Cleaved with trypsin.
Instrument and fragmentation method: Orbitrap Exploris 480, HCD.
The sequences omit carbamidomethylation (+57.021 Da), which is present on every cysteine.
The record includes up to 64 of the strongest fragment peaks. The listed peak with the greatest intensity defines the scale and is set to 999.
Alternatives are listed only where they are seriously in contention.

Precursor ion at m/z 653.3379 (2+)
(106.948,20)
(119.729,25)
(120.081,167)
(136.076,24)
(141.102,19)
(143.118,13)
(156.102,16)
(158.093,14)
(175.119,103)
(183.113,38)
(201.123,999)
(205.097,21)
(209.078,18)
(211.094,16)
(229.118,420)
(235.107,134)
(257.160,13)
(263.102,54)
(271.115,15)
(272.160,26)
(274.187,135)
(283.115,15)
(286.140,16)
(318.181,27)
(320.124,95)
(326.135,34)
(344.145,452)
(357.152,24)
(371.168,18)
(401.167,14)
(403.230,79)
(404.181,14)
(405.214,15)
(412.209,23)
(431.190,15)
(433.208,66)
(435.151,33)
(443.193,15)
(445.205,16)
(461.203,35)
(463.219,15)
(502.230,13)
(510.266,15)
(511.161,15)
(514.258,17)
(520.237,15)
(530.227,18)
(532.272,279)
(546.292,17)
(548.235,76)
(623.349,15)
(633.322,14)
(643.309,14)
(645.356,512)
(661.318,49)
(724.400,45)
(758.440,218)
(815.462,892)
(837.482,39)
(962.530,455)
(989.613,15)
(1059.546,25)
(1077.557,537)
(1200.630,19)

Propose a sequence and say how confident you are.
DLDFGLIEEVR (99%)

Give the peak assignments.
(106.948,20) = ?
(119.729,25) = ?
(120.081,167) = imm. F
(136.076,24) = ?
(141.102,19) = ?
(143.118,13) = ?
(156.102,16) = ?
(158.093,14) = y1-NH3
(175.119,103) = y1
(183.113,38) = ?
(201.123,999) = a2
(205.097,21) = int(FG)
(209.078,18) = ?
(211.094,16) = ?
(229.118,420) = b2
(235.107,134) = int(DF-CO)
(257.160,13) = y2-NH3
(263.102,54) = int(DF)
(271.115,15) = ?
(272.160,26) = ?
(274.187,135) = y2
(283.115,15) = ?
(286.140,16) = ?
(318.181,27) = int(FGL)
(320.124,95) = int(DFG)
(326.135,34) = b3-H2O
(344.145,452) = b3
(357.152,24) = ?
(371.168,18) = ?
(401.167,14) = ?
(403.230,79) = y3
(404.181,14) = ?
(405.214,15) = ?
(412.209,23) = ?
(431.190,15) = ?
(433.208,66) = int(LDFG)
(435.151,33) = ?
(443.193,15) = ?
(445.205,16) = ?
(461.203,35) = ?
(463.219,15) = ?
(502.230,13) = ?
(510.266,15) = ?
(511.161,15) = ?
(514.258,17) = y4-H2O
(520.237,15) = a5
(530.227,18) = b5-H2O
(532.272,279) = y4
(546.292,17) = ?
(548.235,76) = b5
(623.349,15) = ?
(633.322,14) = a6
(643.309,14) = b6-H2O
(645.356,512) = y5
(661.318,49) = b6
(724.400,45) = ?
(758.440,218) = y6
(815.462,892) = y7
(837.482,39) = ?
(962.530,455) = y8
(989.613,15) = ?
(1059.546,25) = y9-H2O
(1077.557,537) = y9
(1200.630,19) = ?